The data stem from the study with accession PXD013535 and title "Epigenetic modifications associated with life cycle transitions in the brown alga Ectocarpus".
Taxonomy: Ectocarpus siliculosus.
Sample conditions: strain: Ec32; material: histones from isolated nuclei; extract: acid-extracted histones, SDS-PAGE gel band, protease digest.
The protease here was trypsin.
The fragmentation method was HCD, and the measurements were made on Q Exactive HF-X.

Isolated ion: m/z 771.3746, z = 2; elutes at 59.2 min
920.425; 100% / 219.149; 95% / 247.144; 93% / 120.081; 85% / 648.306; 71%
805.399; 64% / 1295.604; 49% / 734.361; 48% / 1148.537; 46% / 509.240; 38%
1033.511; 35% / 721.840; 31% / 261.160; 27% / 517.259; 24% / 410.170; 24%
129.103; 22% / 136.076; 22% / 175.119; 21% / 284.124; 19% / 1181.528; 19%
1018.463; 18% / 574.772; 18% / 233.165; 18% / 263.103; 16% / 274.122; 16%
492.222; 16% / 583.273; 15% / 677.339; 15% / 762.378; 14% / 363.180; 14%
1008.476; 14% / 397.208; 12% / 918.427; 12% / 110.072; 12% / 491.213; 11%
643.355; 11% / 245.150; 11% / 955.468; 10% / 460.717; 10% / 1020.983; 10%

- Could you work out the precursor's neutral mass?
  1540.735 Da, calculated as (m/z − 1.00728) × 2.

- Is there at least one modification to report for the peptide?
  No.

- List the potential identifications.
  VFFDIDAGGKEMGR (99%)

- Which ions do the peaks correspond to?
  y9 at 920.425, a2 at 219.149, b2 at 247.144, immonium F at 120.081, y12^2 at 648.306, y8 at 805.399, y12 at 1295.604, y7 at 734.361, y11 at 1148.537, b4 at 509.240, y10 at 1033.511, y13^2 at 721.840, y10^2 at 517.259, int(FFD) at 410.170, y1 at 175.119, y11^2 at 574.772, int(FD) at 263.103, y4 at 492.222, y6 at 677.339, y3 at 363.180, int(FDID) at 491.213, y9^2 at 460.717

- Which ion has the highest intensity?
  m/z 920.425 is due to y9, that is, the last 9 residues (DAGGKEMGR), charge 1+.

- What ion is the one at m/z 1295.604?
  m/z 1295.604 is y12: the last 12 residues (FDIDAGGKEMGR), charge 1+.

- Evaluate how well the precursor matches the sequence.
  Referenced to the computed m/z of 771.3745, the error is +0.2 ppm.